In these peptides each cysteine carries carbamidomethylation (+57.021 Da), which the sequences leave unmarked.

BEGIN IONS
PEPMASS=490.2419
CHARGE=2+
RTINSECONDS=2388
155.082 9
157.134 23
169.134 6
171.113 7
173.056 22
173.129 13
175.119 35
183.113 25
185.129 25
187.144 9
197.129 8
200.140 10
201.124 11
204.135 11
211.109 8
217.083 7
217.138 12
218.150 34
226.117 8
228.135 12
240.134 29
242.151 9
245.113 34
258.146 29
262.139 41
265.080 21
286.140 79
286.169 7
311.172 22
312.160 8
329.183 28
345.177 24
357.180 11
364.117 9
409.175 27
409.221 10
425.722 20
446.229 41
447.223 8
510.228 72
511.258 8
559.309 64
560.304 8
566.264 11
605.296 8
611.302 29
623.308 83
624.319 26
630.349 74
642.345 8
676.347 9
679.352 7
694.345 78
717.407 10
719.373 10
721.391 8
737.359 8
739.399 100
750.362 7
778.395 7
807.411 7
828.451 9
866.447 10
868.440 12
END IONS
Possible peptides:
* GDLALTM(ox)DK | high
Mods: oxidation on M7; Monoisotopic mass: 978.4692 Da; Bonds covered: 6 of 8; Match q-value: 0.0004; Neutral mass: 978.469 Da
Identified fragments:
| m/z | ion |
|---|---|
| 173.056 | b2 |
| 245.113 | y2-NH3 |
| 258.146 | a3 |
| 262.139 | y2 |
| 286.140 | b3 |
| 312.160 | y5++ |
| 329.183 | a4 |
| 345.177 | y3-CH4SO |
| 357.180 | b4 |
| 364.117 | internal-TM(ox)D |
| 409.175 | y3 |
| 446.229 | y4-CH4SO |
| 510.228 | y4 |
| 559.309 | y5-CH4SO |
| 605.296 | y5-H2O |
| 623.308 | y5 |
| 630.349 | y6-CH4SO |
| 694.345 | y6 |

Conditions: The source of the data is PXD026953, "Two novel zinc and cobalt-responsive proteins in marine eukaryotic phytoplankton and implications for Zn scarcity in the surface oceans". The digest was prepared with trypsin. Source instrument: Q Exactive.